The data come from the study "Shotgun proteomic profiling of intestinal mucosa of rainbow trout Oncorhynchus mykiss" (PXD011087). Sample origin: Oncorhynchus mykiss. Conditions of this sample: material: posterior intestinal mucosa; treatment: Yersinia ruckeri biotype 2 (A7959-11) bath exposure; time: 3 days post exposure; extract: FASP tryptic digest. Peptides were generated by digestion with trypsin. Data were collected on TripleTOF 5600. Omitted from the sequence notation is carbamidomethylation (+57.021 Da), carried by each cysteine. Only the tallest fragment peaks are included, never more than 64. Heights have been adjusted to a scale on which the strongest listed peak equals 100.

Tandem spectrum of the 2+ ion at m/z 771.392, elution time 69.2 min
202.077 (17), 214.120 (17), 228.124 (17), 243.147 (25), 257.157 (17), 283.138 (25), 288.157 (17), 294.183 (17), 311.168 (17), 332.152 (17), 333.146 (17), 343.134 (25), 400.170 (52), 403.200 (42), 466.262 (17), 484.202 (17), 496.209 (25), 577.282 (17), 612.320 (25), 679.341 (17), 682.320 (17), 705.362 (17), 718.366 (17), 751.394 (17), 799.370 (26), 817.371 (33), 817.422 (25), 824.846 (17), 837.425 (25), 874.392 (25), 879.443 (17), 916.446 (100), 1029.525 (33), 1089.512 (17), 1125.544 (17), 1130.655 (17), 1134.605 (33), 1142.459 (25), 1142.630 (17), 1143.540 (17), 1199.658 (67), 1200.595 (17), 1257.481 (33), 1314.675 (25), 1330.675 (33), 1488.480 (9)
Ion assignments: [(403.20, "y3 +NNR"), (817.37, "y7"), (916.45, "y8 +V"), (1029.53, "y9 +I"), (1142.63, "y10 +L"), (1199.66, "y11 +G"), (1330.68, "y12 +M"), (400.17, "b4"), (799.37, "y7-H2O"), (705.36, "y13-H2O(2+)")]
Proposed peptide: NPMGLIVALDDNNR, almost certain
Mods: none | Calculated monoisotopic mass: 1540.7668 Da | Intensity explained: 37% | Backbone bonds with an ion: 7 of 13